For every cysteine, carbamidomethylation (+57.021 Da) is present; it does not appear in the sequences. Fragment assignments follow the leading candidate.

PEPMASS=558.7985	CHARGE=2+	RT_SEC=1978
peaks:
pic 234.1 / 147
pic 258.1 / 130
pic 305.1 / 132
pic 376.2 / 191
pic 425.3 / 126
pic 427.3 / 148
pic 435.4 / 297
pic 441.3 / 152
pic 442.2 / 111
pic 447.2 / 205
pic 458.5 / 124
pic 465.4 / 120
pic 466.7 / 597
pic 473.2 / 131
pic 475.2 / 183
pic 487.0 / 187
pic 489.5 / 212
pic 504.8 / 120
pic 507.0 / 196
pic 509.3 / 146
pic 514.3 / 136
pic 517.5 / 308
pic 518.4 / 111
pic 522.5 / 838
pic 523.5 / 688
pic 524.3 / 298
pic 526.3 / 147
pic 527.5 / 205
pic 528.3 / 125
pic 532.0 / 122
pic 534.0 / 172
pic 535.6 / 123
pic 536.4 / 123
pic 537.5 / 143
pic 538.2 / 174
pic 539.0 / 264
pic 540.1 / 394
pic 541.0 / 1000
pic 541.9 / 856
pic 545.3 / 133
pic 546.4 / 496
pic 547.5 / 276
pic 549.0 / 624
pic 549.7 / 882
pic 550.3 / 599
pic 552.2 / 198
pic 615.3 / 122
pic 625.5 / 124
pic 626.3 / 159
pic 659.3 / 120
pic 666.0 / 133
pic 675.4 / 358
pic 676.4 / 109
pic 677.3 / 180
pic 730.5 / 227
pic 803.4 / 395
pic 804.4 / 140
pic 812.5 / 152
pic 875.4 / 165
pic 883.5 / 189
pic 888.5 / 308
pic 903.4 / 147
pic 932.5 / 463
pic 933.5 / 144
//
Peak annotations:
234.1	y2
305.1	y3
376.2	y4
447.2	y5
675.4	y7
803.4	y8
932.5	y9
466.7	y9^2
812.5	b8
883.5	b9
545.3	y6-NH3
425.3	b4-NH3
549.7	parent-H2O^2
676.4	y7 M+1
804.4	y8 M+1
933.5	y9 M+1
Likeliest peptide: ALEQLDAAASK
Confidence in the match: 99%
Could also be: none close
Modified residues: none; Precursor error: +0.2 ppm; Neutral mass: 1115.582 Da; Residues whose order the peaks leave open: A1-L2, L5-D6, S10-K11

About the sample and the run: Protease used: trypsin. How were the ions fragmented? By CID. The fragment scans are low resolution (about ±0.5 m/z).